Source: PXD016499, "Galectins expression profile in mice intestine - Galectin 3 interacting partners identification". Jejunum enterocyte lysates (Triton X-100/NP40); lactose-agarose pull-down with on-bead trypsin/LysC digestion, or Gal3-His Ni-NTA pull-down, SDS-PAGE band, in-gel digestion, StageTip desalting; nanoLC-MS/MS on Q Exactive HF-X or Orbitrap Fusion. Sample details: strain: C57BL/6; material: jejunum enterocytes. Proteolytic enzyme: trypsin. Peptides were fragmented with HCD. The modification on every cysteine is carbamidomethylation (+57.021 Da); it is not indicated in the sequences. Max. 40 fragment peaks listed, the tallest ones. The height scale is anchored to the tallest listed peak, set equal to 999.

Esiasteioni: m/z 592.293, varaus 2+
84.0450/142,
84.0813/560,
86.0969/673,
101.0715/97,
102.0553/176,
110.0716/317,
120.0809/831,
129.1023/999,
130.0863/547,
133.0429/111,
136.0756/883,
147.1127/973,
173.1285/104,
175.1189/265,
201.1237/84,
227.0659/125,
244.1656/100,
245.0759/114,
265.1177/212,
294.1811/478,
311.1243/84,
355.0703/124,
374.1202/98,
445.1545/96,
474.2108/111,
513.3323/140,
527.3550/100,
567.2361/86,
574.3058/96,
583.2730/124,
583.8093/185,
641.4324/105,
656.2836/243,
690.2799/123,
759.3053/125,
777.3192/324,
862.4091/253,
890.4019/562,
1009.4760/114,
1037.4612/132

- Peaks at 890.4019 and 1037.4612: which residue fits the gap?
  Gap 147.0593: phenylalanine (F), residue mass 147.0684.

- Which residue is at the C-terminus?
  Lysine (K).

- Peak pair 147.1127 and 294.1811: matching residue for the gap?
  The peaks are 147.0684 apart, matching phenylalanine (F) with residue mass 147.0684.

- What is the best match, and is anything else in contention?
  * ARMDSESLFK (secure)

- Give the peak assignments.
  84.0450 (imm(E-H2O)), 84.0813 (imm(K-NH3)), 86.0969 (imm(L/I)), 102.0553 (imm(E)), 120.0809 (imm(F)), 129.1023 (y1-H2O), 130.0863 (y1-NH3), 147.1127 (y1), 173.1285 (int SL-CO), 201.1237 (int SL), 294.1811 (y2), 474.2108 (b4), 690.2799 (b6), 759.3053 (b7-H2O), 777.3192 (b7), 862.4091 (a8), 890.4019 (b8), 1009.4760 (a9), 1037.4612 (b9)